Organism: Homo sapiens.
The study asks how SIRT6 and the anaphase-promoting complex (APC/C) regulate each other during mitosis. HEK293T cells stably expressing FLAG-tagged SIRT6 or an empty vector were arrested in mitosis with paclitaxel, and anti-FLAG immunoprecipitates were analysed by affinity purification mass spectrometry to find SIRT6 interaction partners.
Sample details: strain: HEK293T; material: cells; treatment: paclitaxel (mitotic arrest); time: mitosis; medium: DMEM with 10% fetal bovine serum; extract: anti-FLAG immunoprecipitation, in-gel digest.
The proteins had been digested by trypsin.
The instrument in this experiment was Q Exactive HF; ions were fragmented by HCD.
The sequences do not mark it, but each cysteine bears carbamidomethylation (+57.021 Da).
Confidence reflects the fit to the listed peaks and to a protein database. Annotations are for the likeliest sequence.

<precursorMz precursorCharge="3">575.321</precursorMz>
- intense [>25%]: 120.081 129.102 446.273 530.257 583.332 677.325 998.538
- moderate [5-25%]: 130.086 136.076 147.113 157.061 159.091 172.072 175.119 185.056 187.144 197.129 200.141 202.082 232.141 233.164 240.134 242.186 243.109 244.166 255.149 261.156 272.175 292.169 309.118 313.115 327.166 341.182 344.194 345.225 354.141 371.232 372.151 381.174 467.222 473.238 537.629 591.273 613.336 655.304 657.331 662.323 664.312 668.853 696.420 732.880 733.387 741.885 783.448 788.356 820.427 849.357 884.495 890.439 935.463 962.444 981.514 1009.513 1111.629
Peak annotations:
998.54,y9
583.33,y5
446.27,y4
783.45,y7
884.50,y8
696.42,y6
175.12,y1
345.23,y3
242.19,b2
981.51,y9-NH3
733.39,y14-H2O 2+ isotope
292.17,y5 2+
232.14,y2
243.11,internal AGN
371.23,b3
372.15,internal EAGN
613.34,b6
1111.63,y10
537.63,y15 3+
741.89,y14 2+
668.85,y13-NH3 2+
732.88,y14-H2O 2+
Candidate peptides:
1) LKEAGNINTSLHTLGR 0.99
Protein: Kinesin-like protein KIF20A (KIF20A, O95235) | Observed mass: 1722.941 Da | Stretches of unproven order: A4-N6